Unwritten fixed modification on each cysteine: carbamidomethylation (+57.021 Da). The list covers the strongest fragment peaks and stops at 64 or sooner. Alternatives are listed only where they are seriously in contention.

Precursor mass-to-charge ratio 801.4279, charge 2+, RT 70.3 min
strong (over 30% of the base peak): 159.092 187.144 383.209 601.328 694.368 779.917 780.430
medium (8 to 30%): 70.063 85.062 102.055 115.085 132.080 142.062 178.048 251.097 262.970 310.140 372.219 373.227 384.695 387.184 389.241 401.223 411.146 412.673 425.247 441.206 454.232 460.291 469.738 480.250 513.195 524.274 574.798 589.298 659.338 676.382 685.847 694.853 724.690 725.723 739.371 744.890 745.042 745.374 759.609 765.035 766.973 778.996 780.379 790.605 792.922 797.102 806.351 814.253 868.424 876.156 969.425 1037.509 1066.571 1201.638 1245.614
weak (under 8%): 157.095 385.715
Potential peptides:
1. LTWPQEK(carb)SSILEK, probability 35%
Neutral mass: 1600.841 Da
Matched peaks: imm. P = 70.06, imm. E = 102.06, imm. W = 159.09, a2 = 187.14, y3-NH3 = 372.22, a3 = 373.23, b3-H2O = 383.21, y3 = 389.24, b3 = 401.22, y8-NH3^2 = 480.25, y10^2 = 601.33, y6 = 676.38, y11-NH3^2 = 685.85, y11^2 = 694.37, y12^2 = 744.89, precursor-NH3^2 = 792.92, y10 = 1201.64

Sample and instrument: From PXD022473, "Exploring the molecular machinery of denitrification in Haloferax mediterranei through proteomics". The sample was taken from Haloferax mediterranei ATCC 33500. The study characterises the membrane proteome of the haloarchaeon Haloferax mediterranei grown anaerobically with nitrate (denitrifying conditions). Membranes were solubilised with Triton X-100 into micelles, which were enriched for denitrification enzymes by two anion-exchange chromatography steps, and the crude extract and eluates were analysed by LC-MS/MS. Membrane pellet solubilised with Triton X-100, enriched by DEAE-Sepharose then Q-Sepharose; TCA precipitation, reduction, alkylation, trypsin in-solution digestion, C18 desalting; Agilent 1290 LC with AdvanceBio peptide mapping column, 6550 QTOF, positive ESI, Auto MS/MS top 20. Sample details: strain: R-4 (ATCC 33500); material: membrane fraction (detergent micelles); genotype: wild type; treatment: anaerobic with 50 mM nitrate (denitrifying); time: 6 days anaerobic incubation; medium: 20% salt water with 0.5% yeast extract; extract: Triton X-100 solubilised membrane proteins; method: reversed-phase peptide LC, positive ESI QTOF, Auto MS/MS. Digest: trypsin. These are CID spectra.